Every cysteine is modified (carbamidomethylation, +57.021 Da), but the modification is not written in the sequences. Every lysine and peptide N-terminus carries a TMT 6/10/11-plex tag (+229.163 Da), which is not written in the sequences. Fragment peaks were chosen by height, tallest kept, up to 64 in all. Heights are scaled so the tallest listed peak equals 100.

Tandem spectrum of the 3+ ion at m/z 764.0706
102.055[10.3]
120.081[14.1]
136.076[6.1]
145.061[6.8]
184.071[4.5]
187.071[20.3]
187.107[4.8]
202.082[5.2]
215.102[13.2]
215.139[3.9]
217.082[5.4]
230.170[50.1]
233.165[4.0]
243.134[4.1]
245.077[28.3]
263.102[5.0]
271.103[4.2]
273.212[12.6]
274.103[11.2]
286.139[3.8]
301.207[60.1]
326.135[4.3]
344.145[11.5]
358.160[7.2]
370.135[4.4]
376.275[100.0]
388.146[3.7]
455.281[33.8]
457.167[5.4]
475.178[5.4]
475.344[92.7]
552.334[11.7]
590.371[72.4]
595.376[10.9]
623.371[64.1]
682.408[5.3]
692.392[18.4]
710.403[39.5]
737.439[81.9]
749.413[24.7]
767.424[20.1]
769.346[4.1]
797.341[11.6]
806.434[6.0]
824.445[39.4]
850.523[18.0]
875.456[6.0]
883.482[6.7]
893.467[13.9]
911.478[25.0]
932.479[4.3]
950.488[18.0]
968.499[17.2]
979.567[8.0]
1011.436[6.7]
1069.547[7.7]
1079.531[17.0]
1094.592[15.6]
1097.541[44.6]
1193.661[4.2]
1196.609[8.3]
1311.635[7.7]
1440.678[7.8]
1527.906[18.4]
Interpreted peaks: y1 376.275, y2 475.344, y3 590.371, y4 737.439, y5 850.523, y6 979.567, y7 1094.592, y8 1193.661, b1 301.207, b3 455.281, b4 552.334, b5 623.371, b6 710.403, b7 767.424, b8 824.445, b9 911.478, b10 968.499, b11 1097.541, b12 1196.609, b13 1311.635, b14 1440.678, b6-H2O 692.392, b7-H2O 749.413, b8-H2O 806.434, b9-H2O 893.467, b10-H2O 950.488, b11-H2O 1079.531, a1 273.212, a5 595.376, a6 682.408, a9 883.482, a11 1069.547, internal SG 145.061, internal SGG-H2O 184.071, internal GE 187.071, internal VD-CO 187.107, internal SGG 202.082, internal VD 215.102, internal EL-CO 215.139, internal DE-CO 217.082, internal EL 243.134, internal DE 245.077, internal FD 263.102, internal SGE 274.103, internal GEV 286.139, internal EVD-H2O 326.135, internal EVD 344.145, internal DEL 358.160, imm(E) 102.055, imm(F) 120.081, whole tag 230.170
Leading candidate: APGPASGGSGEVDELFDVK - high, 99%
Modifications: only the fixed ones; Precursor mass error: +0.2 ppm; Explained intensity: 93%; Bond coverage: 17 of 18; Protein: Coatomer subunit epsilon (COPE, O14579); Protein's organism: Homo sapiens; Precursor neutral mass: 2289.190 Da; Specificity: one end was not made by the enzyme; Residues the ladder does not order: P2-G3

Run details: The biological material was derived from Homo sapiens. Recorded for this sample: material: esophageal biopsy; multiplexed: Barrett's esophagus, paired adjacent normal and non-Barrett's control biopsies. Enzymatic digestion was performed using trypsin. The mass spectrometer was Q Exactive HF-X. Charge deconvolution was applied to those fragments whose charge was readable.